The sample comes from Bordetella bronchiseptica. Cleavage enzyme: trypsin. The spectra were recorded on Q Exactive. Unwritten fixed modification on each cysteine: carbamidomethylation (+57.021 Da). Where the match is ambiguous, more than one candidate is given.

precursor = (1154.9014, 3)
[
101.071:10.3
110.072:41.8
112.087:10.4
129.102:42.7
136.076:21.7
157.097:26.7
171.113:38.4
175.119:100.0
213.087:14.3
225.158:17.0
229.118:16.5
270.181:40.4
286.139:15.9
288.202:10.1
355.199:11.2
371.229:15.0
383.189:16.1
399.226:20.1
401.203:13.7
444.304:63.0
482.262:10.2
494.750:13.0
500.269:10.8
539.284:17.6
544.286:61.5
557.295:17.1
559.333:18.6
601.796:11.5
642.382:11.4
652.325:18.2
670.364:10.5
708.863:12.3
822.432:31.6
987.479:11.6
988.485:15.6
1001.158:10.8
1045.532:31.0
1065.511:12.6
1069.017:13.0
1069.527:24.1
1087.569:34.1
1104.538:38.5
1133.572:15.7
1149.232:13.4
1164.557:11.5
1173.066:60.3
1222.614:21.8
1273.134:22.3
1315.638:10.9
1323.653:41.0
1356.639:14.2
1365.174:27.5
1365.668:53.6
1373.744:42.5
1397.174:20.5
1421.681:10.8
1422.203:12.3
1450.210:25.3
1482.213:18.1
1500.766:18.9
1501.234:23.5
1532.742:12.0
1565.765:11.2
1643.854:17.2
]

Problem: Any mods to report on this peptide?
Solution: Yes. What should be reported: oxidation on M8.

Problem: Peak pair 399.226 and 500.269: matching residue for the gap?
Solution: Measured gap 101.043 versus residue mass 101.048: a match to threonine (T).

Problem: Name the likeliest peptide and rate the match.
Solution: LGVETGLM(ox)TTVHAYTNDQVLTDVYHEDLRR [confident, 98%]

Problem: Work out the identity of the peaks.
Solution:
mz,ion
101.071,imm. Q
110.072,imm. H
112.087,imm. R-NH3
129.102,GV-CO internal
136.076,imm. Y
157.097,GV internal
171.113,b2
175.119,y1
229.118,VE internal
270.181,b3
286.139,GVE internal
371.229,a4
399.226,b4
401.203,ETGL internal
444.304,y3
482.262,b5-H2O
494.750,y7++
500.269,b5
539.284,b6-H2O
544.286,y8++
557.295,b6
559.333,y4
601.796,y9++
642.382,a7
652.325,y10++
670.364,b7
708.863,y11++
822.432,y13++
987.479,y16++
988.485,y7
1069.017,y17++
1069.527,y17++ 13C
1087.569,y8
1104.538,y18++
1133.572,p-CH4SO+++
1149.232,p-NH3+++
1164.557,y19-NH3++
1173.066,y19++
1222.614,y20++
1273.134,y21++
1323.653,y22++
1365.174,y23-CH4SO++
1365.668,y23-CH4SO++ 13C
1397.174,y23++
1450.210,y25-CH4SO++
1482.213,y25++
1532.742,y26++
1643.854,y13

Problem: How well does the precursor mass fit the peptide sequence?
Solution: With a calculated m/z of 1154.9035, the error comes to -1.8 ppm.

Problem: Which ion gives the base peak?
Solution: That's y1 at m/z 175.119, in other words the last residue (R), charge 1+.